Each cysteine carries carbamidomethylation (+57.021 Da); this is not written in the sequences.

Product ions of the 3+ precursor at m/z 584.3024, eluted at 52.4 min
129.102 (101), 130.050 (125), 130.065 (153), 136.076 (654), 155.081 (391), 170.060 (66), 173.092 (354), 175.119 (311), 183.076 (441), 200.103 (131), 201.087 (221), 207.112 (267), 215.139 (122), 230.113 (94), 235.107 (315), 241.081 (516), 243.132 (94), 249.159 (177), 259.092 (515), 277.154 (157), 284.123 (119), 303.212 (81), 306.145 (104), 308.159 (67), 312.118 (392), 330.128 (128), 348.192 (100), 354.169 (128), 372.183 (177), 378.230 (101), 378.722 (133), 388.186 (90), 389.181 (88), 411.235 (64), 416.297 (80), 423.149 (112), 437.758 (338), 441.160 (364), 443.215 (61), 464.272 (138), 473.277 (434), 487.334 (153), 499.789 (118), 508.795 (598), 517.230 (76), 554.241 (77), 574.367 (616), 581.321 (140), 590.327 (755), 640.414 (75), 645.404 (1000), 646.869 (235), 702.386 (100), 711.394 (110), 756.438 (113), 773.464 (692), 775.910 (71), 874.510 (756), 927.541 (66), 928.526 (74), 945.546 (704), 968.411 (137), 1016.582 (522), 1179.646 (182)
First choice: EAEELYAATQASALKR - confident, 99%
Modified residues: none | Error: -2.5 ppm | Bond coverage: 14 of 15 | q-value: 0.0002 | From protein: Pyruvate:ferredoxin (Flavodoxin) oxidoreductase (nifJ, D8DWJ0) | Residues: 1167-1182 | Protein's organism: Segatella baroniae | Order taken from the database: E1-A2
Marked peaks:
y6: 645.404
y8: 874.510
y11++: 590.327
y9: 945.546
y7: 773.464
imm(Y): 136.076
y5: 574.367
y10++: 508.795
y10: 1016.582
int. EE-H2O: 241.081
int. EE: 259.092
b2-H2O: 183.076
y9++: 473.277
b3-H2O: 312.118
b4-H2O: 441.160
a2: 173.092
y8++: 437.758
int. YA: 235.107
y1: 175.119
int. YA-CO: 207.112
y12++: 646.869
b2: 201.087
y11: 1179.646
int. LY-CO: 249.159
int. LY: 277.154
y4: 487.334
y11-H2O++: 581.321
y9-H2O++: 464.272
y7-NH3++: 378.722
int. QA: 200.103
b3: 330.128
int. EL-CO: 215.139
y10-H2O++: 499.789
y7-NH3: 756.438
y13++: 711.394
int. YAA: 306.145
y7-H2O++: 378.230
int. LYA: 348.192
y13-H2O++: 702.386
int. TQ: 230.113
int. EL: 243.132
y2: 303.212
y3: 416.297
b5-H2O: 554.241
y9-NH3: 928.526
y14++: 775.910
y9-H2O: 927.541
int. AEEL: 443.215

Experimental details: The material is from Segatella baroniae B14. Sample conditions: strain: B14; material: cells; medium: M2-B. Digestion protease: trypsin. Acquisition details: instrument Q Exactive HF, fragmentation HCD.